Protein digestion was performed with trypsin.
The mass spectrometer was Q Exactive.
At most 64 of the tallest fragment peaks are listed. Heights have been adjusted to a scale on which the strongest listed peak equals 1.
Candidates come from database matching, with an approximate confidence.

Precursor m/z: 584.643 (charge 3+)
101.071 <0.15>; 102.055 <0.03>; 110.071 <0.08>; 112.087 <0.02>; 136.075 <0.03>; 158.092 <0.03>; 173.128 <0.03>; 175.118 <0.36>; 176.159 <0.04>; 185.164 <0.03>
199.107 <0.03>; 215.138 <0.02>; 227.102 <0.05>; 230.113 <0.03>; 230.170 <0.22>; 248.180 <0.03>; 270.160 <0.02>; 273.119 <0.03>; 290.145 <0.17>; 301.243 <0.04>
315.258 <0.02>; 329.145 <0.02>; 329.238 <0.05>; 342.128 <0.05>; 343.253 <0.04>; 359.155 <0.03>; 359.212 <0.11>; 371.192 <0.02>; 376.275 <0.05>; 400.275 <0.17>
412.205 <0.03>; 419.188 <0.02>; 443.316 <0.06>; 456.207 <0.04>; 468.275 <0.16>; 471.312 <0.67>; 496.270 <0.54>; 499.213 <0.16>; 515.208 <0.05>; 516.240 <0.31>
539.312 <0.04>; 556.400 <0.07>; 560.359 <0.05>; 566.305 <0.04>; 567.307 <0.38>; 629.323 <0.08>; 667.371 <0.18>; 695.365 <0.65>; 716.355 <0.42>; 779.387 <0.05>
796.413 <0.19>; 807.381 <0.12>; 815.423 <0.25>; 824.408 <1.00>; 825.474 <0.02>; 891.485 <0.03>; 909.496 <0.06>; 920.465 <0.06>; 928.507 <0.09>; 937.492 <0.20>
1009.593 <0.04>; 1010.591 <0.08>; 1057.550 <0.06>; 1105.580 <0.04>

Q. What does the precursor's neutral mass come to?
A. 1750.907 Da, where the mass equals 3 times (m/z − 1.00728).

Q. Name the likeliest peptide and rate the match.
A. [+229.1629]-EHAQELVSLPEDR, probability 0.99

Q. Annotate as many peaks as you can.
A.
m/z 101.071: Q immonium
m/z 102.055: E immonium
m/z 110.071: H immonium
m/z 112.087: R-NH3 immonium
m/z 158.092: y1-NH3+
m/z 175.118: y1+
m/z 199.107: internal PE-CO
m/z 227.102: internal PE
m/z 230.170: intact tag
m/z 273.119: y2-NH3+
m/z 290.145: y2+
m/z 329.145: internal AQE
m/z 342.128: internal PED
m/z 359.212: b1+
m/z 371.192: internal QEL
m/z 419.188: y3+
m/z 468.275: a2+
m/z 496.270: b2+
m/z 499.213: y4-NH3+
m/z 516.240: y4+
m/z 539.312: a3+
m/z 567.307: b3+
m/z 629.323: y5+
m/z 667.371: b10++
m/z 695.365: b4+
m/z 716.355: y6+
m/z 796.413: a5+
m/z 807.381: b5-NH3+
m/z 815.423: y7+
m/z 824.408: b5+
m/z 909.496: a6+
m/z 920.465: b6-NH3+
m/z 928.507: y8+
m/z 937.492: b6+
m/z 1057.550: y9+
m/z 1105.580: b8-H2O+

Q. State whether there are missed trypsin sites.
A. Missed cleavages: none.

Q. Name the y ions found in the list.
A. y1, y2, y3, y4, y5, y6, y7, y8 and y9.

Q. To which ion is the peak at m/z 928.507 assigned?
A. m/z 928.507, ion y8+, the last 8 residues (LVSLPEDR), charge 1+.